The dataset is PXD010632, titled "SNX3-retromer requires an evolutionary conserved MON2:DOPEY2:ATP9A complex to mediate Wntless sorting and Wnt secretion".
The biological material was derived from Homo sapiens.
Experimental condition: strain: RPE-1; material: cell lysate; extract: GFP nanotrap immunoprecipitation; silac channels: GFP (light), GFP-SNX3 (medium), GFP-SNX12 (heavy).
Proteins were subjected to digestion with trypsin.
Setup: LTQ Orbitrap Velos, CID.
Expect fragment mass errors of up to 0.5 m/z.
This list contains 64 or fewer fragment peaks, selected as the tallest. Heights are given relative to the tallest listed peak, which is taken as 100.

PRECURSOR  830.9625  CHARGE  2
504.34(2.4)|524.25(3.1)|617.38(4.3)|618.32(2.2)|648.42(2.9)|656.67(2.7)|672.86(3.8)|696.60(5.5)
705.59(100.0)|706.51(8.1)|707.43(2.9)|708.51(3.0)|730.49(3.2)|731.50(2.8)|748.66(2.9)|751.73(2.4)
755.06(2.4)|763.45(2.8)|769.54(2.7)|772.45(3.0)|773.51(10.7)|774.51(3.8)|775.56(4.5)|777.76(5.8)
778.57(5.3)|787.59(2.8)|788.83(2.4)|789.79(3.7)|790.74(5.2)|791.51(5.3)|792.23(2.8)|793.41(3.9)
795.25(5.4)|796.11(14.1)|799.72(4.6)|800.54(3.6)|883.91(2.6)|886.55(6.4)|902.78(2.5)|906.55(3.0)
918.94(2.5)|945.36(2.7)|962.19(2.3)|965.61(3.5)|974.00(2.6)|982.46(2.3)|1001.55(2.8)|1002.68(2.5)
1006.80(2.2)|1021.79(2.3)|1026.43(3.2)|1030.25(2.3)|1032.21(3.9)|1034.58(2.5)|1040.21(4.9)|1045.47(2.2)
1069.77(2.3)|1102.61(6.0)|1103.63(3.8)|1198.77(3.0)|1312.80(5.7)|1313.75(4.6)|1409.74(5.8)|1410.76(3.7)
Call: DK[Label:13C(6)15N(2)]PPLTDIGVLYEGK[Label:13C(6)15N(2)] (0.99)
Modifications: a heavy SILAC label on K2 and a heavy SILAC label on K15; Molecular formula: C63[13C]12H121N13[15N]4O24; Calculated mass: 1659.9054 Da; Mass error: +3.0 ppm; Intensity explained: 50%; Bonds covered: 8 of 14; From protein: DENN domain-containing protein 4C (DENND4C, Q5VZ89); Organism: Homo sapiens; Order not fixed by the main ion series: D1-K2, P4-L5, G9-V10, Y12-K15
Annotation: 504.34 = y4+; 617.38 = y5+; 618.32 = y5+ M+1; 705.59 = y13++; 773.51 = y7+; 774.51 = y7+ M+1; 775.56 = b7+; 886.55 = y8+; 1001.55 = y9+; 1102.61 = y10+; 1103.63 = y10+ M+1; 1198.77 = y11-NH3+; 1312.80 = y12+; 1313.75 = y12+ M+1; 1409.74 = y13+; 1410.76 = y13+ M+1